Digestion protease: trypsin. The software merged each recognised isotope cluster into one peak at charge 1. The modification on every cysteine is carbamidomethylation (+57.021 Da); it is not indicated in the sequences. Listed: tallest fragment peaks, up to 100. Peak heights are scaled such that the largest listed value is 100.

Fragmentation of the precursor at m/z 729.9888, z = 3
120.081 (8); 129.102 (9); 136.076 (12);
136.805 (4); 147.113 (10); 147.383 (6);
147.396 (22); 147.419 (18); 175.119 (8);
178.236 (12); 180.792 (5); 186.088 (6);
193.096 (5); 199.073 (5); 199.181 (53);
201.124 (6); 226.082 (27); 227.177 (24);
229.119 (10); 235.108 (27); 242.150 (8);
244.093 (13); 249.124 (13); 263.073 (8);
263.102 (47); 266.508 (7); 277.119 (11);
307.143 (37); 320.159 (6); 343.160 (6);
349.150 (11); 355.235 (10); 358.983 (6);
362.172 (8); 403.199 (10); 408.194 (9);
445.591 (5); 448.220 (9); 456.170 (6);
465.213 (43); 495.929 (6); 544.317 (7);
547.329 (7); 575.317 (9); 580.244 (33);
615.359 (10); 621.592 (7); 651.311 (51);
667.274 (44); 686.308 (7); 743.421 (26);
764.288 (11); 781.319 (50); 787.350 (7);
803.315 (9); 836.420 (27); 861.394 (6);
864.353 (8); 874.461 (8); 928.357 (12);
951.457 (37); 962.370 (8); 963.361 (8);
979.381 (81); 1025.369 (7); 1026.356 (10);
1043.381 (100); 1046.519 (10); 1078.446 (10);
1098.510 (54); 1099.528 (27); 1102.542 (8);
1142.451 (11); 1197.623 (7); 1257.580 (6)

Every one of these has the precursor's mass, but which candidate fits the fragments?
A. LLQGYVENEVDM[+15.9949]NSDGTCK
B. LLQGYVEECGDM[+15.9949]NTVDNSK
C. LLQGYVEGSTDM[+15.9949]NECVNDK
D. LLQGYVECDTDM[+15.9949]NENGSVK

A
Matched fragment ions of the b and y series: 14 for A, 4 for B, 4 for C and 4 for D.

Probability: 0.99
Interpreted peaks: {"y1-H2O": 129.10, "immonium Y": 136.08, "y1": 147.11, "a2": 199.18, "b2": 227.18, "y2": 307.14, "int. VEN": 343.16, "int. QGY": 349.15, "b3": 355.24, "y3": 408.19, "int. QGYV": 448.22, "y8-NH3^2": 456.17, "y4": 465.21, "a5": 547.33, "b5": 575.32, "y5": 580.24, "y6": 667.27, "y7-NH3": 764.29, "y7": 781.32, "y8-CH4SO": 864.35, "y8": 928.36, "y9-CH4SO": 979.38, "y9-H2O": 1025.37, "y9-NH3": 1026.36, "y9": 1043.38, "b9": 1046.52, "y10-CH4SO": 1078.45, "y10": 1142.45}